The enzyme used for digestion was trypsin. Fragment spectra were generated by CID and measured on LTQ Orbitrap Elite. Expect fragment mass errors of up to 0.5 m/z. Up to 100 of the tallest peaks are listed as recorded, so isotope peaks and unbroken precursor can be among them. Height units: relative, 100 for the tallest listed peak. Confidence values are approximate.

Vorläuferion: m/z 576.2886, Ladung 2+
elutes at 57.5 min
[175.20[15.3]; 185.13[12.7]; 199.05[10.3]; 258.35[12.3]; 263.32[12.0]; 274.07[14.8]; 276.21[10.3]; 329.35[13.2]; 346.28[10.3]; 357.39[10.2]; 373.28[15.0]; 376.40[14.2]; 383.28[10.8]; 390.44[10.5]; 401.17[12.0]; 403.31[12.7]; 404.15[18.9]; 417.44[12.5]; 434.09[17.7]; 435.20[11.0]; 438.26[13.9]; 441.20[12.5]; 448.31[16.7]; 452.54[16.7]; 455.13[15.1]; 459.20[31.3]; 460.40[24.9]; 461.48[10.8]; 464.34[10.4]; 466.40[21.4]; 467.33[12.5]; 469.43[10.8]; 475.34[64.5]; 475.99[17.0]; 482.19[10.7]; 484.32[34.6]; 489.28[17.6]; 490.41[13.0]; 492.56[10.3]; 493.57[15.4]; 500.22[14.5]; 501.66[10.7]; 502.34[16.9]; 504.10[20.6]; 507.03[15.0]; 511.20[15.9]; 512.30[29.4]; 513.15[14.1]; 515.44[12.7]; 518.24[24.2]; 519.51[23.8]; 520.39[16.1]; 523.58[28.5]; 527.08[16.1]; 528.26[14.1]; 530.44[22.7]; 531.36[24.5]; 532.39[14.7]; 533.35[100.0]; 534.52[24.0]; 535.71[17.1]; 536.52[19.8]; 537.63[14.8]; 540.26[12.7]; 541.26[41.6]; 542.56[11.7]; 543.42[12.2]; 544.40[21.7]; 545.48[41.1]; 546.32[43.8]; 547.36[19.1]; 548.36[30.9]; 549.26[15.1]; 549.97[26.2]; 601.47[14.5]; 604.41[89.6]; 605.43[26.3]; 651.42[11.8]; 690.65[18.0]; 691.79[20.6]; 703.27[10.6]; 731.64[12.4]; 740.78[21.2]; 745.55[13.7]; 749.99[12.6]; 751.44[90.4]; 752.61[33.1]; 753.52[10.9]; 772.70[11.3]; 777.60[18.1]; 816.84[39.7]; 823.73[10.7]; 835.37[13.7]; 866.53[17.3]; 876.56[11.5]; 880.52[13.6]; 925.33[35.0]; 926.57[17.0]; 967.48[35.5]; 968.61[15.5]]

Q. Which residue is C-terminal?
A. Residue: arginine (R).

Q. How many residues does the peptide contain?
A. 10 residues.

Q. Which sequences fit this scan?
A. LASEFAEQTR (prob. 99%)

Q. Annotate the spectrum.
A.
| m/z | ion |
|---|---|
| 175.20 | y1 |
| 276.21 | y2 |
| 533.35 | y4 |
| 604.41 | y5 |
| 751.44 | y6 |
| 880.52 | y7 |
| 967.48 | y8 |
| 484.32 | y8++ |
| 185.13 | b2 |
| 548.36 | b5 |
| 876.56 | b8 |
| 383.28 | b4-H2O |
| 373.28 | a4 |
| 534.52 | y4 isotope |
| 549.26 | b5 isotope |
| 605.43 | y5 isotope |
| 752.61 | y6 isotope |
| 968.61 | y8 isotope |

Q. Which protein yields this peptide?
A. Glycosyltransferase (CFC21_099802, A0A9R1M001, Triticum aestivum), residues 385 to 394.

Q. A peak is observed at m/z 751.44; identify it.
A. m/z 751.44, ion y6, the last 6 residues (FAEQTR), charge 1+.